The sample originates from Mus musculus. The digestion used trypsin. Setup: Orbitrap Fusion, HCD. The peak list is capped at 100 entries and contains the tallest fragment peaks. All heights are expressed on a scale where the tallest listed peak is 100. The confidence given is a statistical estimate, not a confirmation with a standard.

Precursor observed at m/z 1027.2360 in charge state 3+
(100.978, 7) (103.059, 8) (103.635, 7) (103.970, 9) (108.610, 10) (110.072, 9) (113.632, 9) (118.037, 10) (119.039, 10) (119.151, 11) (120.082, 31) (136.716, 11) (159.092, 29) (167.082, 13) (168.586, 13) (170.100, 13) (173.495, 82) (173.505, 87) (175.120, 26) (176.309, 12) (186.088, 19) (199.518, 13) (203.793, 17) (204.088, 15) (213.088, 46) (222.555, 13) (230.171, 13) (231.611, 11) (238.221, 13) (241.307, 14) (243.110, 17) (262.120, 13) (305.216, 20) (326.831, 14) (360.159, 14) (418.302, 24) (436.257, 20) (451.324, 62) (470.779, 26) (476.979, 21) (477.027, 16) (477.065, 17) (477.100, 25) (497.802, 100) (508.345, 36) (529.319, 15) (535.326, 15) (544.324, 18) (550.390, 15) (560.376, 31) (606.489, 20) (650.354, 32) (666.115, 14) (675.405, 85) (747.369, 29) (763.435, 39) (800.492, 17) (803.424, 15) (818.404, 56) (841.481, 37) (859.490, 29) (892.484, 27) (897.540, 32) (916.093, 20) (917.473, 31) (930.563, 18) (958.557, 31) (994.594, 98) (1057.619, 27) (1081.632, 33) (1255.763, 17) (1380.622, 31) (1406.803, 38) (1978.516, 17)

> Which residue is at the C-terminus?
Lysine, symbol K.

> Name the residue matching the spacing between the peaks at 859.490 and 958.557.
The gap amounts to 99.067; the matching residue is valine (V) at residue mass 99.068.

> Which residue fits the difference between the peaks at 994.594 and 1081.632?
For a gap of 87.038, the match is serine (S), with residue mass 87.032.

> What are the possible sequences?
[TMTpro]-LAADPSVVNLGQGFPDISPPSYVK[TMTpro] - high

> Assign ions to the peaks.
120.082 imm(F), 243.110 int(GQG), 305.216 cleaved tag, 360.159 int(FPD), 418.302 b1+, 451.324 y1+, 497.802 y6++, 550.390 y2+, 560.376 b3+, 675.405 b4+, 800.492 y4+, 841.481 b6-H2O+, 859.490 b6+, 897.540 y5+, 930.563 a7+, 958.557 b7+, 994.594 y6+, 1057.619 b8+, 1081.632 y7+, 1406.803 y10+

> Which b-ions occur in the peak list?
b1, b3, b4, b6, b7 and b8.

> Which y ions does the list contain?
y1, y2, y4, y5, y6, y7 and y10.

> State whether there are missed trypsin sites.
No missed cleavages.